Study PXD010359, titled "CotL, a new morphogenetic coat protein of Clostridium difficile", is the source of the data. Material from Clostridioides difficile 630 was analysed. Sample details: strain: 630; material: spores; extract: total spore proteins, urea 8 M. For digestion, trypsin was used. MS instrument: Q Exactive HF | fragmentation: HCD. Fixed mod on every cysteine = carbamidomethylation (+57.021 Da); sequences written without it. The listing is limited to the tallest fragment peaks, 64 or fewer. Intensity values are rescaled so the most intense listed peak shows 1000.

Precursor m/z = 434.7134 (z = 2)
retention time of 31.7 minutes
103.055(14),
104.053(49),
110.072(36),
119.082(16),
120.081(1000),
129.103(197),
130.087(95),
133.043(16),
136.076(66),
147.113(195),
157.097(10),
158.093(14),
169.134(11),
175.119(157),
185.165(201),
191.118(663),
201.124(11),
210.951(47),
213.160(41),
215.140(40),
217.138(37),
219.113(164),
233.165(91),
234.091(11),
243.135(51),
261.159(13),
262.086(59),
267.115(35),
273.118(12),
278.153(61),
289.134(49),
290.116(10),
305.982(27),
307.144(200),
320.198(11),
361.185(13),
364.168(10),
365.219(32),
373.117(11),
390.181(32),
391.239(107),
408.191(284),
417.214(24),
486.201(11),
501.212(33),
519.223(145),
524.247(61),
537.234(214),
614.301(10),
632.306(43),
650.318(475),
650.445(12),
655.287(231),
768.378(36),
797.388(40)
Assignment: AFLETCK
Conf.: secure
Close rivals: none in contention
Chemical formula: C38H61N9O12S
Monoisotopic mass: 867.4160 Da
Precursor mass error: -4.4 ppm
Matched intensity: 74%
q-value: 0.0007
Taxon: Clostridioides difficile
Annotated peaks: 120.081 -> Imm-F, 129.103 -> y1-H2O, 130.087 -> y1-NH3, 133.043 -> Imm-C(cam), 147.113 -> y1, 191.118 -> a2, 215.140 -> int LE-CO, 219.113 -> b2, 233.165 -> int FL-CO, 234.091 -> int TC-CO, 243.135 -> int LE, 261.159 -> int FL, 262.086 -> int TC, 289.134 -> y2-H2O, 290.116 -> y2-NH3, 307.144 -> y2, 390.181 -> y3-H2O, 408.191 -> y3, 519.223 -> y4-H2O, 537.234 -> y4, 632.306 -> y5-H2O, 650.318 -> y5, 797.388 -> y6